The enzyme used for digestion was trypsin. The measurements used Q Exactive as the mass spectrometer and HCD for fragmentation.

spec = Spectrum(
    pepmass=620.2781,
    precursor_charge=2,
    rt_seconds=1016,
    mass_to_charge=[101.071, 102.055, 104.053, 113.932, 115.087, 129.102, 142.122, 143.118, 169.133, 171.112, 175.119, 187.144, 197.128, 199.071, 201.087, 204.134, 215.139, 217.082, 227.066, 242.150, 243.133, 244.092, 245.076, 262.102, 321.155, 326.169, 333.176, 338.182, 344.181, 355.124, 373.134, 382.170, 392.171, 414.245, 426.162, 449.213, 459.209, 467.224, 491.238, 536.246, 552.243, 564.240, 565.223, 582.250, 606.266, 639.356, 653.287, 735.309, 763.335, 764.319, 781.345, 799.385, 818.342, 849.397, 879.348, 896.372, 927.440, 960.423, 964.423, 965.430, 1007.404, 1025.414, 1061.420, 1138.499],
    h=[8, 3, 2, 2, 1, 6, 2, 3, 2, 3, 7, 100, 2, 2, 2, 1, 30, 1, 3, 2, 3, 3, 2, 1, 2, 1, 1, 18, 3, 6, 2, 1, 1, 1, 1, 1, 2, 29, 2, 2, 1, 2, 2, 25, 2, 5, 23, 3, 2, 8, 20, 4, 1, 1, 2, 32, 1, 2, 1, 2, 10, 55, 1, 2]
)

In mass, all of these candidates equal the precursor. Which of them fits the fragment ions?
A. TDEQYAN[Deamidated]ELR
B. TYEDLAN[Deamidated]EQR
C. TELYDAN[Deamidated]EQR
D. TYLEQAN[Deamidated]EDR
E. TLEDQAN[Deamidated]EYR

Choose E, TLEDQAN[Deamidated]EYR.

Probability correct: 99%
Assignments:
ion	m/z
Imm-Q	101.071
Imm-E	102.055
y1	175.119
a2	187.144
b2-H2O	197.128
b2	215.139
int. ED-CO	217.082
int. ED-H2O	227.066
int. LE	243.133
int. DQ	244.092
int. ED	245.076
y2-NH3	321.155
b3-H2O	326.169
y2	338.182
b3	344.181
int. EDQ-H2O	355.124
int. EDQ	373.134
y6-H2O²⁺	382.170
y3-H2O	449.213
b4	459.209
y3	467.224
y4-H2O	564.240
y4-NH3	565.223
y4	582.250
y5	653.287
y6-H2O	763.335
y6-NH3	764.319
y6	781.345
y7-NH3	879.348
y7	896.372
y8-H2O	1007.404
y8	1025.414
y9	1138.499